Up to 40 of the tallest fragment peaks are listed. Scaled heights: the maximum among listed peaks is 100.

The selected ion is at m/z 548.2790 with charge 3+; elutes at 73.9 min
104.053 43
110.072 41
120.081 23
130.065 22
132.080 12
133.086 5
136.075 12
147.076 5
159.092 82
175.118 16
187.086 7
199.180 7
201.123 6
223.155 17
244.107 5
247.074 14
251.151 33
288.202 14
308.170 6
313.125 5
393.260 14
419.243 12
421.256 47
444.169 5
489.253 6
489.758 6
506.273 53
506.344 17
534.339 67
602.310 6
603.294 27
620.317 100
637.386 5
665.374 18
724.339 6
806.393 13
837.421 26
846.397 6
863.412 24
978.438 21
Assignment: HLGLIMDGWNSMIR (almost certain)
Molecular formula: C72H115N21O19S2; Calculated monoisotopic mass: 1641.8120 Da; Explained intensity: 86%; Cleavages seen: 12 of 13; Source protein: Phosphatidylinositol-3-phosphatase SAC1 (SACM1L, Q9NTJ5); Taxon: Homo sapiens
Peak identities: 104.05 -> immonium M, 110.07 -> immonium H, 159.09 -> immonium W, 175.12 -> y1, 223.16 -> a2, 244.11 -> internal GW, 247.07 -> internal MD, 251.15 -> b2, 288.20 -> y2, 308.17 -> b3, 393.26 -> a4, 419.24 -> y3, 421.26 -> b4, 489.25 -> y4-NH3, 506.27 -> y4, 506.34 -> a5, 534.34 -> b5, 602.31 -> y5-H2O, 603.29 -> y5-NH3, 620.32 -> y5, 637.39 -> a6, 665.37 -> b6, 806.39 -> y6, 837.42 -> b8, 846.40 -> y7-NH3, 863.41 -> y7, 978.44 -> y8

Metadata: The material is from Homo sapiens. Conditions of this sample: extract: diGly (K-epsilon-GG) ubiquitin remnant enrichment; method: triplex SILAC (light/medium/heavy), basic reversed-phase fractionation, Q Exactive; silac mix: light lenalidomide 1 uM, medium lenalidomide 0.1 uM, heavy DMSO; fraction: 2. The fragmentation method was HCD.